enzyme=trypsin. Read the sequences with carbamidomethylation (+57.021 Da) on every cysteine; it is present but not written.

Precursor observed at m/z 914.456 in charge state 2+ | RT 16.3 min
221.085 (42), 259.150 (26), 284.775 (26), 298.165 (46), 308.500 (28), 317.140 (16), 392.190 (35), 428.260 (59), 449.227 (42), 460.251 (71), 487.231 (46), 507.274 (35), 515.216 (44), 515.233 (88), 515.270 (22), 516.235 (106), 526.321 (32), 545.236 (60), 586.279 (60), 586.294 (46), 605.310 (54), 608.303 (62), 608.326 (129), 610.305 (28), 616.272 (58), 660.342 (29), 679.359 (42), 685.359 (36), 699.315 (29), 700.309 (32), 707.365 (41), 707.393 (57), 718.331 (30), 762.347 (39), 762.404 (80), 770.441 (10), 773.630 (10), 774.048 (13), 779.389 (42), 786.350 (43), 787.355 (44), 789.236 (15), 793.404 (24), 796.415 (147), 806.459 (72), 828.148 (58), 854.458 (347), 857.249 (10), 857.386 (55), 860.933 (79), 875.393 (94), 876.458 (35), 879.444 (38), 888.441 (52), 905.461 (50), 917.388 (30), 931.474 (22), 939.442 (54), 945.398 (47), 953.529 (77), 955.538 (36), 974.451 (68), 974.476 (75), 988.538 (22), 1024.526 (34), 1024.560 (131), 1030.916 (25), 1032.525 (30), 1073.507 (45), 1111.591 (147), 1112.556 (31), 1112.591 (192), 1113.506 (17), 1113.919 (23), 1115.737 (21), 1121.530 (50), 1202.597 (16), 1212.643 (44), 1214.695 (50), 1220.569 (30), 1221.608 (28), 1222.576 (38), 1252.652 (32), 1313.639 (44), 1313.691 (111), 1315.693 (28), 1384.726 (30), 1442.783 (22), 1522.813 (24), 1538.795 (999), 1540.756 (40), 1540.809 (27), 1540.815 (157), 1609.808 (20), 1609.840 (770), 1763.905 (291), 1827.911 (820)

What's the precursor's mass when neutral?
It comes to 1826.897 Da, via (m/z − 1.00728) × 2.

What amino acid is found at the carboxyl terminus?
Residue: arginine (R).

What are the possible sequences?
AM(ox)APGATTSAVFVTFANR (confidence 99%)

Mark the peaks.
507.27 y4; 515.23 b6; 608.33 y5; 616.27 b7; 699.32 b8-H2O; 707.39 y6; 786.35 b9-H2O; 787.36 b9-H2O isotope; 796.42 y16-H2O++; 854.46 y7; 857.39 b10-H2O; 875.39 b10; 905.46 parent-H2O++; 953.53 y8; 974.45 b11; 1024.56 y9; 1111.59 y10; 1112.59 y10 isotope; 1121.53 b12; 1202.60 b13-H2O; 1212.64 y11; 1313.69 y12; 1384.73 y13; 1538.80 y15; 1609.84 y16; 1827.91 parent

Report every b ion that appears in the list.
b6, b7, b10, b11 and b12.

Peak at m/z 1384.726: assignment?
The peak at m/z 1384.726 belongs to y13, i.e. the last 13 residues (ATTSAVFVTFANR), charge 1+.

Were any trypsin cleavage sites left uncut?
No missed cleavages.